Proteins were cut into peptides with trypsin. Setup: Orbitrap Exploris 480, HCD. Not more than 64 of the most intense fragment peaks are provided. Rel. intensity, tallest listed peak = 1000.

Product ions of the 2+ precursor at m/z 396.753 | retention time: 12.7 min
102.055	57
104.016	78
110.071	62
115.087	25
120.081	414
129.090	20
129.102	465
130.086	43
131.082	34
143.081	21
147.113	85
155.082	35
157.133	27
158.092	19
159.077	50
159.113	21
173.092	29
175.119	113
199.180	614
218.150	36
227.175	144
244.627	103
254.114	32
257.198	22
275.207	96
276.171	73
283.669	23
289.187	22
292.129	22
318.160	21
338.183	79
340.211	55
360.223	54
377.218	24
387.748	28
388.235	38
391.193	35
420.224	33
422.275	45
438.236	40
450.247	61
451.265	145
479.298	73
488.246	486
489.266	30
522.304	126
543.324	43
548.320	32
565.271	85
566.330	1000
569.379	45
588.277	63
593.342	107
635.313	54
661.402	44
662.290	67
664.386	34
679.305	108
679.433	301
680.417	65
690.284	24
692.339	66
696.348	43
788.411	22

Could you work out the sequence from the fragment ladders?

The uncharged mass of the precursor at m/z 396.753 (2+) is 791.491 Da.

Reading the y ions from the C-terminus, with water plus a proton (19.018) as the start:
y1 147.113: +128.095 = K
y2 275.207: +128.094 = K
y3 422.275: +147.068 = F
y4 479.298: +57.023 = G
y5 566.330: +87.032 = S
Intact peptide (MH+) less the final y ion: 226.17 = maybe L/I + L/I

So far the sequence reads {226.17}SGFKK, with masses in place of the unread parts.

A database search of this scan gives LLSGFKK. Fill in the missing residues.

226.17: LL, 226.168 by calculation
The peptide's calculated mass is 791.491 Da.

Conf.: 99%
Fragment annotation: 566.330 (y5); 199.180 (a2); 129.102 (y1-H2O); 120.081 (Imm-F); 227.175 (b2); 275.207 (y2); 147.113 (y1); 276.171 (int(FK)); 479.298 (y4); 340.211 (y6^2+); 422.275 (y3); 661.402 (y6-H2O); 130.086 (y1-NH3); 388.235 (precursor-NH3^2+); 420.224 (int(SGFK)); 548.320 (y5-H2O); 387.748 (precursor-H2O^2+); 283.669 (y5^2+); 292.129 (int(SGF)); 257.198 (y2-H2O)
Apparently also in the isolation window: TGFPTDR, charge 2, m/z 397.20; its peaks: 159.077 (b2); 175.119 (y1); 391.193 (y3); 488.246 (y4); 635.313 (y5); 692.339 (y6)